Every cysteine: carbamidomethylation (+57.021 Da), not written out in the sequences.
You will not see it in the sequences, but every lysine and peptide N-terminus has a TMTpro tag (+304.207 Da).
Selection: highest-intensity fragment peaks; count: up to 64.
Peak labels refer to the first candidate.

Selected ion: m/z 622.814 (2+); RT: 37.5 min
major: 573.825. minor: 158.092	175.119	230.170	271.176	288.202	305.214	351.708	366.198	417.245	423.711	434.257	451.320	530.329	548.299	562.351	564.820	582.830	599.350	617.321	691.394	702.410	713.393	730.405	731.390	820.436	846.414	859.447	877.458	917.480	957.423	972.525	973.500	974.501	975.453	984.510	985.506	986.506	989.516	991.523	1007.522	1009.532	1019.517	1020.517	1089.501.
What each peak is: precursor-98^2+ 573.825, y2 288.202, b5-98 859.447, y1 175.119, b3-98 617.321, b1 434.257, y6-98 713.393, b4-98 730.405, y4 530.329, b5 957.423, y3 417.245, y1-17 158.092, y2-17 271.176, b6-98 972.525, b2 548.299, y5-98 599.350, tag ion 305.214
Plausible peptides:
#1 ENS(ph)IELR: near certain
Mods: phosphorylation on S3
Chemical formula: C43[13C]7H87N12[15N]2O20P
Calculated monoisotopic mass: 1243.6134 Da
Intensity explained: 64%
Cleavages seen: 6 of 6
Observed mass: 1243.613 Da
Order not shown by the fragments: none

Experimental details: organism=Homo sapiens. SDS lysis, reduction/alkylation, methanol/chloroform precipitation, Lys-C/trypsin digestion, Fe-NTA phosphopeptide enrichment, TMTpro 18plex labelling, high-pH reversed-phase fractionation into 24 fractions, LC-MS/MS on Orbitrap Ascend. Experimental condition: run type: fraction series; extract: Fe-NTA phosphopeptide enrichment; fraction: 17. Cleavage enzyme: trypsin. How were the spectra acquired? On Orbitrap Ascend, using HCD.